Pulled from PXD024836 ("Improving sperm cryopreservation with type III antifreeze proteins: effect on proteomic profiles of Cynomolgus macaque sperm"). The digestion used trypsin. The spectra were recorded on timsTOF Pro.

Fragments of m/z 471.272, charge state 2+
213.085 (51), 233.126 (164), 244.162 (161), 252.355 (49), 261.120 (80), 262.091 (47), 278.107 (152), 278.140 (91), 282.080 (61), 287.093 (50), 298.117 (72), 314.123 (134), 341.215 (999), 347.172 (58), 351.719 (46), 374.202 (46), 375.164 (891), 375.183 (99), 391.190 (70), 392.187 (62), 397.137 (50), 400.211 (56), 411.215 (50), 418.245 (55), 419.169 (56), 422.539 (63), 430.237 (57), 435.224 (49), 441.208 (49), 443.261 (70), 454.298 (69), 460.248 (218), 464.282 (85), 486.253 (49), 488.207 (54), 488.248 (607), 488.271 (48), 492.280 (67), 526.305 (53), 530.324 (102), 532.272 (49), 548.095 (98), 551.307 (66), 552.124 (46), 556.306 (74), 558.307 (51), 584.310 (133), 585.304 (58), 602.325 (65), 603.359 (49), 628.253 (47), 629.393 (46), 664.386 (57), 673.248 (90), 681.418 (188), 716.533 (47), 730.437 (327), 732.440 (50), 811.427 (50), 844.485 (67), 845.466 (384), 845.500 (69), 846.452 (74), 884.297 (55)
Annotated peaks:
244.162: y2 +PK
341.215: y3 +P
454.298: y4 +L
681.418: y6 +NI
844.485: y7 +Y
261.120: b2 +PY
375.164: b3 +N
488.248: b4 +I
664.386: y6-NH3
584.310: b5-NH3
233.126: a2
347.172: a3
460.248: a4
Proposed sequence: PYNILPPK
Confidence: 0.99
Alternatives: -
PTMs: none
Molecular formula: C46H72N10O11
Theoretical neutral mass: 940.5382 Da
Bond coverage: 6 of 7
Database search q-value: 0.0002
Neutral mass: 940.529 Da
Termini: one end was not made by the enzyme
Order not shown by the fragments: P7-K8